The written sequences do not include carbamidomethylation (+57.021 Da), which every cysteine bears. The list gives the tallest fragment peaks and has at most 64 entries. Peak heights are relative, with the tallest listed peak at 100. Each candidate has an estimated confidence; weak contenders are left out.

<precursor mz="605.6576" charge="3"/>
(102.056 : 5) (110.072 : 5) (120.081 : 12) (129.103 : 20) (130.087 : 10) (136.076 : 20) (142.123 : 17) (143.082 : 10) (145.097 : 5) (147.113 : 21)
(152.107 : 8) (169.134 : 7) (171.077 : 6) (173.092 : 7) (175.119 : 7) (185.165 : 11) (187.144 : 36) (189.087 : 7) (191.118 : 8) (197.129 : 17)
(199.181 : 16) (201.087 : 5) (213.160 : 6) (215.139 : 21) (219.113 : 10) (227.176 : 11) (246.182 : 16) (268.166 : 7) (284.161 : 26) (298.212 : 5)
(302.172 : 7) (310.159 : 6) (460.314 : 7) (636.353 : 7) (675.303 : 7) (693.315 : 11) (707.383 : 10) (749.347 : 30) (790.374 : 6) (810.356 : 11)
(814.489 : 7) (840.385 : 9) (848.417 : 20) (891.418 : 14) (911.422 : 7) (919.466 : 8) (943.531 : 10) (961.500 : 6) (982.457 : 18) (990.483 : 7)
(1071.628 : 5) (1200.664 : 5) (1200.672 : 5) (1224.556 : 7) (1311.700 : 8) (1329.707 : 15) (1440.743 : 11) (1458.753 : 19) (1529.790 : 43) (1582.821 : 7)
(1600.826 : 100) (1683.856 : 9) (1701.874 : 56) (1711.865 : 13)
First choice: LTAAEEEKEK(+226.08)TIVK
Estimated confidence: strong
Molecular formula: C79H135N19O27S; Calculated monoisotopic mass: 1813.9496 Da; Bond coverage: 12 of 13; Organism: Trypanosoma brucei
Peak assignments: 147.113 (y1), 246.182 (y2), 460.314 (y4), 814.489 (y5), 943.531 (y6), 1071.628 (y7), 1200.664 (y8), 1329.707 (y9), 1458.753 (y10), 1529.790 (y11), 1600.826 (y12), 1701.874 (y13), 215.139 (b2), 129.103 (y1-H2O), 130.087 (y1-NH3), 1311.700 (y9-H2O), 1440.743 (y10-H2O), 1582.821 (y12-H2O), 1683.856 (y13-H2O), 197.129 (b2-H2O), 268.166 (b3-H2O), 187.144 (a2), 143.082 (int. AA), 145.097 (int. TA-CO), 173.092 (int. TA), 185.165 (int. IV-CO), 201.087 (int. AE), 213.160 (int. IV), 102.056 (immonium E)

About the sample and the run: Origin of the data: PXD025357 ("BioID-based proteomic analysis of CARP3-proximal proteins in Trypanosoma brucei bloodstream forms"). The specimen is from Trypanosoma brucei. Experimental condition: material: cells; time: bloodstream form. The protein sample was treated with trypsin for digestion. MS used: Q Exactive. Fragment m/z values are singly charged equivalents where a charge could be assigned, and as recorded otherwise.